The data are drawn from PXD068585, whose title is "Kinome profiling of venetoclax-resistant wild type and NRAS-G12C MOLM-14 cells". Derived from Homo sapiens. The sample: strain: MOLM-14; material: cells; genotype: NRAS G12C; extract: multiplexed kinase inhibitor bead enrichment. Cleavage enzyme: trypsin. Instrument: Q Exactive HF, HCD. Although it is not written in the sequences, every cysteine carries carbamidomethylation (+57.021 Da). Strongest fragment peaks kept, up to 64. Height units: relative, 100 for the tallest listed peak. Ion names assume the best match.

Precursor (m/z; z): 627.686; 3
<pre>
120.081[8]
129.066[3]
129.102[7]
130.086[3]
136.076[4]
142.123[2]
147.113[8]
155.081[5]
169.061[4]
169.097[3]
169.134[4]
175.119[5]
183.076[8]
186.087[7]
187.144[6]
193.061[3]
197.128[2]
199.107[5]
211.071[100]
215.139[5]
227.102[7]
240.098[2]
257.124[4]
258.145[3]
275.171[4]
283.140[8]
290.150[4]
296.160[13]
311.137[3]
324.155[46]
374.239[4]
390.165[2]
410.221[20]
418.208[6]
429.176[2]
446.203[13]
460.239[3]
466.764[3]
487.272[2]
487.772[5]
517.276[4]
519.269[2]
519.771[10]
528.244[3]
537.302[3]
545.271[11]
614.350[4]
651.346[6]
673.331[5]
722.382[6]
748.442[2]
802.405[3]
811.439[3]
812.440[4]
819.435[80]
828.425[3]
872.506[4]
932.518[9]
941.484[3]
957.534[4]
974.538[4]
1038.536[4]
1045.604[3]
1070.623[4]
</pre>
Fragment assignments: y1 +K = 147.11, y5 = 614.35, y8 +SQK = 957.53, y9 +I = 1070.62, b2 +GQ = 186.09, b3 +A = 257.12, y1-H2O = 129.10, y1-NH3 = 130.09, y2-H2O = 258.15, b2-NH3 = 169.06, b3-NH3 = 240.10
Matches:
- GQALEQAIISQKPQLEK	0.90
Mods: none
Cleavages seen: 6 of 16
Protein: Tyrosine-protein kinase SYK (SYK, P43405)
Residues: 140-156
Protein's organism: Homo sapiens
Observed mass: 1880.036 Da
Peptide ends: one end was not made by the enzyme